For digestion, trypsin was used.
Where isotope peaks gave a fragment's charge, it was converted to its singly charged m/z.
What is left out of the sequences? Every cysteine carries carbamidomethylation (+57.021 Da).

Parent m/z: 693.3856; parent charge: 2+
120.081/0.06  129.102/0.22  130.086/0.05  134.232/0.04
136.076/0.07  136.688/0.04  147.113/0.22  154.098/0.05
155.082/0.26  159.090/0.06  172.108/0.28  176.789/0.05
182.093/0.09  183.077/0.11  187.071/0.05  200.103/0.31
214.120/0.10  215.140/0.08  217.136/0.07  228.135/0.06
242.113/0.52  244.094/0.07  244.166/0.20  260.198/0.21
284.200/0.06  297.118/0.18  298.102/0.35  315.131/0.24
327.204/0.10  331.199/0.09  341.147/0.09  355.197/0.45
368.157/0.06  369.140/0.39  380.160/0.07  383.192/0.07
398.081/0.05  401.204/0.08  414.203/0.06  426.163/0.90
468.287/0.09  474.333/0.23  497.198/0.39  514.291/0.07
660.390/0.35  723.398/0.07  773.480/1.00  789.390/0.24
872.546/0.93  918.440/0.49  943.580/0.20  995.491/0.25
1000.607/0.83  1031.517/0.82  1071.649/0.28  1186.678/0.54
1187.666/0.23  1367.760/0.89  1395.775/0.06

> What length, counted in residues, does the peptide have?
Length: 14 residues.

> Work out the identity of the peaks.
147.113 y1 | 260.198 y2 | 474.333 y4 | 660.390 y6 | 773.480 y7 | 872.546 y8 | 943.580 y9 | 1000.607 y10 | 1071.649 y11 | 1186.678 y12 | 200.103 b2 | 315.131 b3 | 129.102 y1-H2O | 130.086 y1-NH3 | 182.093 b2-H2O | 183.077 b2-NH3 | 297.118 b3-H2O | 298.102 b3-NH3 | 368.157 b4-H2O | 369.140 b4-NH3 | 426.163 b5-NH3 | 497.198 b6-NH3 | 995.491 b11-H2O | 172.108 a2 | 187.071 internal-AD | 215.140 internal-TI | 228.135 internal-GAV | 244.094 internal-DAG | 284.200 internal-AVL | 401.204 internal-LADT

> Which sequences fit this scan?
QADAGAVLADTILK
Certainty: 0.99

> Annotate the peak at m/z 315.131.
The peak at m/z 315.131 is assigned to b3, which represents the first 3 residues (QAD), charge 1+.

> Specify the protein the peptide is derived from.
Probable hydroxyacid-oxoacid transhydrogenase, mitochondrial (LOC113496320, A0A7E5VSP0, Trichoplusia ni), residues 391 to 404.